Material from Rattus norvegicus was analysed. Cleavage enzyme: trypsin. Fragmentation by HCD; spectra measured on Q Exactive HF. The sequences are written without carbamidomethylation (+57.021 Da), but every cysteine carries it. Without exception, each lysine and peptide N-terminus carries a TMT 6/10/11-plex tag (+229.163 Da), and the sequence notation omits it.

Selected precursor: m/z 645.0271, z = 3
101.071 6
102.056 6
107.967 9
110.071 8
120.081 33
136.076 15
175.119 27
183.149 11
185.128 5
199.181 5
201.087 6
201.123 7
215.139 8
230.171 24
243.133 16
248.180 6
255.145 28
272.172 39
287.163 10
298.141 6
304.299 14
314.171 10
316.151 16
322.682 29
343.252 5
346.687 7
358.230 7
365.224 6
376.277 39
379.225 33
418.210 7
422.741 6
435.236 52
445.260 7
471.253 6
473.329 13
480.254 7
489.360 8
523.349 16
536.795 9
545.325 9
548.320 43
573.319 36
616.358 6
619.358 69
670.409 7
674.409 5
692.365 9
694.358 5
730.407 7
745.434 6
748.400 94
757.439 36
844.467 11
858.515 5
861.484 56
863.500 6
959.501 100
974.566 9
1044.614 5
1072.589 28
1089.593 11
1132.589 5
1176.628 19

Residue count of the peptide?
Number of residues: 15.

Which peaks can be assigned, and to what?
m/z 175.119: y1 +R
m/z 272.172: y2 +P
m/z 435.236: y3 +Y
m/z 548.320: y4 +I
m/z 619.358: y5 +A
m/z 748.400: y6 +E
m/z 861.484: y7 +L
m/z 974.566: y8 +L
m/z 1089.593: y9 +D
m/z 1176.628: y10 +S
m/z 358.230: b1 +Q
m/z 445.260: b2 +S
m/z 573.319: b3 +Q
m/z 757.439: b5 +AI
m/z 844.467: b6 +S
m/z 959.501: b7 +D
m/z 1072.589: b8 +L
m/z 255.145: y2-17
m/z 418.210: y3-17
m/z 545.325: a3
m/z 185.128: AI internal
m/z 201.087: EA internal
m/z 201.123: IS internal
m/z 215.139: LE-28 internal
m/z 243.133: LE internal
m/z 298.141: ISD-18 internal
m/z 314.171: LEA internal
m/z 316.151: ISD internal
m/z 101.071: imm Q
m/z 102.056: imm E
m/z 136.076: imm Y
m/z 230.171: intact tag

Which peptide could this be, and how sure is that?
QSQAISDLLEAIYPR [99%]

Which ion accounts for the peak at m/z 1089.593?
The m/z 1089.593 peak is y9, meaning the last 9 residues (DLLEAIYPR), charge 1+.

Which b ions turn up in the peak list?
b1, b2, b3, b5, b6, b7 and b8.

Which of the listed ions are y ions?
y1, y2, y3, y4, y5, y6, y7, y8, y9 and y10.